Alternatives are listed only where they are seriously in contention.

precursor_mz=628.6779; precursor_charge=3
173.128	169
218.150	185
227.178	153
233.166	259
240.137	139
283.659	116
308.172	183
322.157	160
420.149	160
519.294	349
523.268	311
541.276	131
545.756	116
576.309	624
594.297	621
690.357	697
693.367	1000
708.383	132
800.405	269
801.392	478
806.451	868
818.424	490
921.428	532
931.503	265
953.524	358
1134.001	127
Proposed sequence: AVHNTAVLFLQNGPGFAK
Reliability: 99%
Molecular formula: C87H134N24O23
Share of listed intensity explained: 72%
Bond coverage: 11 of 17
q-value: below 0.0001
Protein's organism: Mus musculus
Assignments: 218.150 (y2), 308.172 (b3), 519.294 (y5), 523.268 (b5), 576.309 (y6), 594.297 (b6), 690.357 (y7), 693.367 (b7), 801.392 (y8-NH3), 806.451 (b8), 818.424 (y8), 931.503 (y9), 953.524 (b9)

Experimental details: The specimen is from Mus musculus. The protease here was trypsin. Acquired on Orbitrap Exploris 480 with HCD.